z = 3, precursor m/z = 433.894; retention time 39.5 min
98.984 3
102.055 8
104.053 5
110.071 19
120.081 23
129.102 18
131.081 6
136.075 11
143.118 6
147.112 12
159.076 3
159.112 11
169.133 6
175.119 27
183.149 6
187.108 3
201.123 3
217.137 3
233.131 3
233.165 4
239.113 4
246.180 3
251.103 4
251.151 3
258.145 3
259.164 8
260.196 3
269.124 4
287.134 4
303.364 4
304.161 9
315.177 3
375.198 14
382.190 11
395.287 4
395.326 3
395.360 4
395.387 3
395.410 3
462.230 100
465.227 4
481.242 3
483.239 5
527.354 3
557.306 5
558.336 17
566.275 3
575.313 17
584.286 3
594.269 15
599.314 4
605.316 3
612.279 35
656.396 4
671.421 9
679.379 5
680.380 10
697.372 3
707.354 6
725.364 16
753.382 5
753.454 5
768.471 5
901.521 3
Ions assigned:
- y1, 175.119
- y2, 304.161
- y3, 375.198
- y4, 462.230
- y5, 575.313
- b3, 382.190
- b4, 483.239
- b5, 612.279
- b6, 725.364
- y2-NH3, 287.134
- y5-H2O, 557.306
- b4-H2O, 465.227
- b5-H2O, 594.269
- b6-H2O, 707.354
- a2, 217.137
- a5, 584.286
- a6, 697.372
- SA-CO internal, 131.081
- SA internal, 159.076
- LS internal, 201.123
- HT internal, 239.113
- IH internal, 251.151
- IHTE internal, 481.242
- E immonium, 102.055
- M immonium, 104.053
- H immonium, 110.071
What it could be:
1. MIHTELLSAER | 99%
Molecular formula: C55H94N16O18S
Share of listed intensity explained: 59%
Bond coverage: 8 of 10
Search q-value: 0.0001
Protein match: Ig-like domain-containing protein (A0A5K4FAN4)
Position in protein: 497-507
Organism: Schistosoma mansoni
Measured neutral mass: 1298.660 Da

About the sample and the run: The sample was taken from Schistosoma mansoni. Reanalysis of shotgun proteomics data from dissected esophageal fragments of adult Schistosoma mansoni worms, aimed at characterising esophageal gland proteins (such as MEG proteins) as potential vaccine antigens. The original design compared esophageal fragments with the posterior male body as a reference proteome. The peptides come from proteins digested with trypsin. Tandem mass spectra were obtained on Q Exactive HF.